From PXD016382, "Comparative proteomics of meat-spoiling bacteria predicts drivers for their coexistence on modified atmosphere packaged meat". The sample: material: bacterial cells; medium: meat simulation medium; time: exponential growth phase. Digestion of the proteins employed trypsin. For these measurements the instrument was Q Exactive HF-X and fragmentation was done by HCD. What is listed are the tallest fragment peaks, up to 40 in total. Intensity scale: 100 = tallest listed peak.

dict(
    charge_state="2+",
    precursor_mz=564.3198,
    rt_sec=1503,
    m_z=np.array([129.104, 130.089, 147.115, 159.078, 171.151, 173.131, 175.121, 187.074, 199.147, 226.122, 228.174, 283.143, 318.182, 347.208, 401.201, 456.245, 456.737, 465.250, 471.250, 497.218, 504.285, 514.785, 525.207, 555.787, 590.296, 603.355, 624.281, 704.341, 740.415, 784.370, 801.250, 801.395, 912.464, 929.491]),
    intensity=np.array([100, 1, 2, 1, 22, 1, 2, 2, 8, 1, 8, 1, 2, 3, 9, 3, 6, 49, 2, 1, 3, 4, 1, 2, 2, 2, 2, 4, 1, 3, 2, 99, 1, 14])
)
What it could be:
* VVKPNNEATR: almost certain, 99%
Molecular formula: C47H82N16O16 | Monoisotopic mass: 1126.6095 Da | Precursor mass error: +13.8 ppm | Share of listed intensity explained: 66% | Bond coverage: 7 of 9 | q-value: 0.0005 | From protein: Large ribosomal subunit protein uL30 (rpmD, A0AB35G0S4) | Location: 35-44 | Protein's organism: Leuconostoc gelidum | Precursor neutral mass: 1126.625 Da | Specificity: one end was not made by the enzyme | Order not shown by the fragments: N6-E7, A8-T9
Matched peaks: a2 at 171.151; y1 at 175.121; b2 at 199.147; int VK at 228.174; b6-NH3(2+) at 318.182; y3 at 347.208; y7(2+) at 401.201; y8-H2O(2+) at 456.245; y8-NH3(2+) at 456.737; y8(2+) at 465.250; y9(2+) at 514.785; y5 at 590.296; y6 at 704.341; y7-NH3 at 784.370; y7 at 801.395; y8-NH3 at 912.464; y8 at 929.491